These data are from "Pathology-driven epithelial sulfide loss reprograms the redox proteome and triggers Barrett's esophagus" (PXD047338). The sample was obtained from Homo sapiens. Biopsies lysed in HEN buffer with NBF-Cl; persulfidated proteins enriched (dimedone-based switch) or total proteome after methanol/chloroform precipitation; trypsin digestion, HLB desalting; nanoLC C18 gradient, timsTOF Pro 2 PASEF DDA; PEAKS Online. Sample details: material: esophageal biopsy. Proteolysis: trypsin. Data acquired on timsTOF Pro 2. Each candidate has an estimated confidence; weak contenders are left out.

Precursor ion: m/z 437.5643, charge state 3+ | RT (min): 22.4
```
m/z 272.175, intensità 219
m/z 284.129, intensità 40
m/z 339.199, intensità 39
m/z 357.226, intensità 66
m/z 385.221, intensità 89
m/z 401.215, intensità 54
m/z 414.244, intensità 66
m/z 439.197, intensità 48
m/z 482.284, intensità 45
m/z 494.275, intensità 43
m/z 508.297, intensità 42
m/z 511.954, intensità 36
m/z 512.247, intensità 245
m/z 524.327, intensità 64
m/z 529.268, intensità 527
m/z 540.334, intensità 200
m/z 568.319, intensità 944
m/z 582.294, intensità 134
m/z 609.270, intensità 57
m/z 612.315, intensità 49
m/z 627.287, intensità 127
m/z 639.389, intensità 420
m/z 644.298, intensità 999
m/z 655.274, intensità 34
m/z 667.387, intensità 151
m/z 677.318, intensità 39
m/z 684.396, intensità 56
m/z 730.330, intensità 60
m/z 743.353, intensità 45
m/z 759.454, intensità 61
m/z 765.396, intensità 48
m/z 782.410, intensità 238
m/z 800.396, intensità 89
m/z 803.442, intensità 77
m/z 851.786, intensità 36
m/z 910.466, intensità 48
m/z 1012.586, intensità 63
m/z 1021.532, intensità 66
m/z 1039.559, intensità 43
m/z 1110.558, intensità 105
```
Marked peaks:
| m/z | ion |
|---|---|
| 272.175 | y2 |
| 401.215 | y3 |
| 800.396 | y7 |
| 1110.558 | y10 |
| 357.226 | b3 |
| 568.319 | b6 |
| 494.275 | b5-NH3 |
| 1021.532 | b10-H2O |
Proposed peptide: SLRPGGDAREPR
ID confidence: 85%
Formula: C53H91N21O18
Error: -10.7 ppm
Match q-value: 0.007
Protein: Isoform 2 of Disks large homolog 3 (DLG3, Q92796-2)
Residues: 37-48
Species: Homo sapiens
Neutral mass: 1309.671 Da
Order taken from the database: S1-L2, P4-G5, D7-R9, P11-R12